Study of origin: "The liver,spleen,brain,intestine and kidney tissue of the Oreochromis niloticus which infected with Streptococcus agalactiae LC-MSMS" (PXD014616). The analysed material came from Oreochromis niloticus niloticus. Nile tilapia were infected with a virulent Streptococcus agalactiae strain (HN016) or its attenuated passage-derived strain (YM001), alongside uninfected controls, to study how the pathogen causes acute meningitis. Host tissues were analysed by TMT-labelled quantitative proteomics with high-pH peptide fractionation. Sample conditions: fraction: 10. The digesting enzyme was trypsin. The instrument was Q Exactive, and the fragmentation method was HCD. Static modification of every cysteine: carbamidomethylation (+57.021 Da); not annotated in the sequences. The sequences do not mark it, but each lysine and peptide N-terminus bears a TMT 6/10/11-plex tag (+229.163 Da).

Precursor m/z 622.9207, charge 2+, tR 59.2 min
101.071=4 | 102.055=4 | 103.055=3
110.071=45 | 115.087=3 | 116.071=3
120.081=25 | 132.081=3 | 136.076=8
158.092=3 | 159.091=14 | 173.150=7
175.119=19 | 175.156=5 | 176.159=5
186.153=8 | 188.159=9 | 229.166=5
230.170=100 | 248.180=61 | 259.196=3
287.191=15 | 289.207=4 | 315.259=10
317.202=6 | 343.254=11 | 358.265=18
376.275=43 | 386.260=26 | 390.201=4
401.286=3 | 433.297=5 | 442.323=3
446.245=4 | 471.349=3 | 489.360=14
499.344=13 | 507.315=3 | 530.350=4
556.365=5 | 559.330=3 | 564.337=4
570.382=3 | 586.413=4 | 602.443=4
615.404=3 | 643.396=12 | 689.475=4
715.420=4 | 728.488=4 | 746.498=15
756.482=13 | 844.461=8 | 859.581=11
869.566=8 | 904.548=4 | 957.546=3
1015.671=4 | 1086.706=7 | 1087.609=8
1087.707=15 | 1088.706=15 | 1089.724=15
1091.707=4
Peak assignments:
y(1) +K 376.275
y(2) +I 489.360
y(3) +I 602.443
y(4) +S 689.475
y(5) +G 746.498
y(6) +I 859.581
b(1) +G 287.191
b(2) +V 386.260
b(3) +I 499.344
b(4) +G 556.365
b(5) +S 643.396
b(6) +I 756.482
b(7) +I 869.566
y(5)-18 728.488
a(1) 259.196
a(2) 358.265
a(3) 471.349
a(5) 615.404
cleaved tag 230.170
Top hit: GVIGSIIK 0.99
Modifications: only the fixed ones
Explained intensity: 45%
Bond coverage: 7 of 7
Protein: Calpain, small subunit 1 b (CAPNS1, I3IY74)
Position in protein: 6-13
Precursor neutral mass: 1243.827 Da